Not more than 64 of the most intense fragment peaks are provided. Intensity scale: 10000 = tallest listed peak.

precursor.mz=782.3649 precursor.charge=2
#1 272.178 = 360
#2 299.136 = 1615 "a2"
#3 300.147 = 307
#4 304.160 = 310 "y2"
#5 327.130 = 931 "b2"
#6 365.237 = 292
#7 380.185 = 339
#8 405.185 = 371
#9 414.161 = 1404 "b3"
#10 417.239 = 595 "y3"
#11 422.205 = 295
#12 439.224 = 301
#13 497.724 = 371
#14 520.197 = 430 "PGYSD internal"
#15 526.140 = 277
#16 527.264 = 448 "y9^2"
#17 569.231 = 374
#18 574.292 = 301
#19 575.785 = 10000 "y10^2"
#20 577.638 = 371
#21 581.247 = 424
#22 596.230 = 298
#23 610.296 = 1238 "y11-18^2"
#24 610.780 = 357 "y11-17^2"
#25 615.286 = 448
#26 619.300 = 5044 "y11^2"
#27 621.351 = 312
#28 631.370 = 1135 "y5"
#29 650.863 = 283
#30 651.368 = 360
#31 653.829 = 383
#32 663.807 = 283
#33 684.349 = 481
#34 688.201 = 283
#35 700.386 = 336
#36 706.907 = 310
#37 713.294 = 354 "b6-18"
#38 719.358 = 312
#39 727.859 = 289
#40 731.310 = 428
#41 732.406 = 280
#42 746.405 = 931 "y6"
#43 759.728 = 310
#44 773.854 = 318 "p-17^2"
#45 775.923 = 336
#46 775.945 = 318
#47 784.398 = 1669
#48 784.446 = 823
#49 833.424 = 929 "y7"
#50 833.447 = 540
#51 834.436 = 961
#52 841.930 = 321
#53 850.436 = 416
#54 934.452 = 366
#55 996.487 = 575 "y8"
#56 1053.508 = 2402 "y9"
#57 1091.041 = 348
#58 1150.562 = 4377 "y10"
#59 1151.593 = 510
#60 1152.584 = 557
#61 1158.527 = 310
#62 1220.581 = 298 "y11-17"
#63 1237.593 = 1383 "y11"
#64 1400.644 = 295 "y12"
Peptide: YYSPGYSDTLLQ(+0.98)R, very high
Elemental formula: C71H102N16O24 | Error: -6.4 ppm | Backbone bonds with an ion: 10 of 12 | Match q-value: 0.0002 | Measured neutral mass: 1562.715 Da | Order not shown by the fragments: T9-L10, Q12-R13

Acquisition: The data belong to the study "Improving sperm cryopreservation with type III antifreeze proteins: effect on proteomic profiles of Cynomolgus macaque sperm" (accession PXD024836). Sample conditions: organism: Macaca fascicularis; material: sperm. The sample was digested using trypsin. MS/MS acquired on timsTOF Pro.